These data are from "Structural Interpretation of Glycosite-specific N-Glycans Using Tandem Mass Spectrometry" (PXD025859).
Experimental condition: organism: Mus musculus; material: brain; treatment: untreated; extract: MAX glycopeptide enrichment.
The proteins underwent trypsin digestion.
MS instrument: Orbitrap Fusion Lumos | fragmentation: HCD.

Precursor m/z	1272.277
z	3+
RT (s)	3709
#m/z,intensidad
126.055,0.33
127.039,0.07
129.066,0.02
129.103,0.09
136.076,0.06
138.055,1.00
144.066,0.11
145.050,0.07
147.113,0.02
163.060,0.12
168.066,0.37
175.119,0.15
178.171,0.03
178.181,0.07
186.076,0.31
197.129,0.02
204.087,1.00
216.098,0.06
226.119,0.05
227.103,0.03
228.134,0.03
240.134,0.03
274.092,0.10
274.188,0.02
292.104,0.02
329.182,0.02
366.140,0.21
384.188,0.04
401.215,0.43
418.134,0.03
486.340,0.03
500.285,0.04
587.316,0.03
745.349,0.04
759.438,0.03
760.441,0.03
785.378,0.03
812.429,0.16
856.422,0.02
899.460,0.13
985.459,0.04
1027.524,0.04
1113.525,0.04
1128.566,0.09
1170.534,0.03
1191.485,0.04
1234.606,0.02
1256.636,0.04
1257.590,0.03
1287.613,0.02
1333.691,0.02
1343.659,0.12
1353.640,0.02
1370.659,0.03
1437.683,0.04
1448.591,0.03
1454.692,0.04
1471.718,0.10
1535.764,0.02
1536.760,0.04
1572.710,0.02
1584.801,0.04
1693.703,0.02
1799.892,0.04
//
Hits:
#1 KQQGLDDAEQGSLSDDAASVSQIQSQTQSPQSVPER: 99%
Formula: C154H252N48O65; Calculated mass: 3813.7889 Da; Intensity explained: 28%; Bond coverage: 20 of 35; Protein: Gamma-adducin (Add3, Q9QYB5); Location: 572-607; Taxon: Mus musculus
Annotation: y1 (175.119), b2-NH3 (240.134), internal-SQI (329.182), y3-NH3 (384.188), y3 (401.215), y4 (500.285), y5 (587.316), b7 (785.378), y7 (812.429), b8 (856.422), y8 (899.460), b9 (985.459), y9 (1027.524), b10 (1113.525), y10 (1128.566), b11 (1170.534), y11 (1256.636), y12 (1343.659), b13-NH3 (1353.640), b13 (1370.659), y13-NH3 (1454.692), y13 (1471.718), b15 (1572.710), y14 (1584.801), y16 (1799.892)